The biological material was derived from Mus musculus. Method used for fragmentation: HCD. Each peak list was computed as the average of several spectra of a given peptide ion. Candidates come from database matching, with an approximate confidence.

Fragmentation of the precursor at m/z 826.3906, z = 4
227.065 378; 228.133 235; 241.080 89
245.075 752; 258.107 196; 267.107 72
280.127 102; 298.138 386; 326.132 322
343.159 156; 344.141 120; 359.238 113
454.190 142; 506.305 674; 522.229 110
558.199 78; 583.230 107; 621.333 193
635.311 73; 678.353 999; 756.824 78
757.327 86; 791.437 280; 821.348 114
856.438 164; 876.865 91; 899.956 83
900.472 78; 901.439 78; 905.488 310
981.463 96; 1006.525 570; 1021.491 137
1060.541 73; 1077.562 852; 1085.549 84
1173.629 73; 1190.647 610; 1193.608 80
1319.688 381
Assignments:
ion	m/z
y3	359.238
y4	506.305
y5	621.333
y6	678.353
y7	791.437
y9	1006.525
y10	1077.562
y11	1190.647
y12	1319.688
y16^2+	856.438
y17^2+	899.956
y19^2+	1021.491
y20^2+	1085.549
y25^3+	901.439
b2	245.075
b3	344.141
y10-17	1060.541
y11-17	1173.629
b2-18	227.065
b3-18	326.132
b4-18	454.190
b5-18	583.230
int VQ	228.133
int QE	258.107
int HE	267.107
int DVQ	343.159
int PASHE	522.229
int PASHEI	635.311
y17^2+ 13C	900.472
Ranking:
* EDVQETDTSQKDQSPASHEIATNLGDFALR	0.99
Modified residues: none
From protein: Alpha-1-antitrypsin 1-4 (Serpina1d, Q00897)
Location: 25-54